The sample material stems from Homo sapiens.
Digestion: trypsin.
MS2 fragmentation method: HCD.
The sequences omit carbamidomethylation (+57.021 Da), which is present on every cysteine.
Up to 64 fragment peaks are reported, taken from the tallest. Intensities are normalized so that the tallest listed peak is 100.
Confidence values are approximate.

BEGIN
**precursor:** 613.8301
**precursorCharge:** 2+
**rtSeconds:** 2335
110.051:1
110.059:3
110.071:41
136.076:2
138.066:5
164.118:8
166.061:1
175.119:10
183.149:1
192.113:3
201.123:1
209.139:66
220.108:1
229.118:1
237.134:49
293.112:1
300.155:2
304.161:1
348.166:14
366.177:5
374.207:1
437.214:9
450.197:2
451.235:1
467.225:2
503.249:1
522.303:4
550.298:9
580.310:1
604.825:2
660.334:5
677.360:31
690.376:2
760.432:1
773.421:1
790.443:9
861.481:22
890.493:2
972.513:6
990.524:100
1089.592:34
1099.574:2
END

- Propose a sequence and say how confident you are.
  HVEALPLYER [99%]

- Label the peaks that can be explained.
  immonium H at 110.07 | immonium Y at 136.08 | y1 at 175.12 | internal-VE-CO at 201.12 | a2 at 209.14 | internal-VE at 229.12 | b2 at 237.13 | internal-YE at 293.11 | internal-VEA at 300.16 | y2 at 304.16 | b3-H2O at 348.17 | b3 at 366.18 | internal-PLY at 374.21 | b4 at 437.21 | y3-NH3 at 450.20 | y3 at 467.23 | internal-PLYE at 503.25 | a5 at 522.30 | b5 at 550.30 | y4 at 580.31 | prec-H2O++ at 604.83 | y5-NH3 at 660.33 | y5 at 677.36 | b7 at 760.43 | y6-NH3 at 773.42 | y6 at 790.44 | y7 at 861.48 | y8-H2O at 972.51 | y8 at 990.52 | y9 at 1089.59

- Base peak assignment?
  The peak at m/z 990.524 belongs to y8, i.e. the last 8 residues (EALPLYER), charge 1+.

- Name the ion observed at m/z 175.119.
  m/z 175.119 is due to y1, that is, the last residue (R), charge 1+.

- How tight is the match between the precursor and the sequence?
  Calculated m/z: 613.8300; error: +0.1 ppm.

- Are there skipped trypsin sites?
  Zero.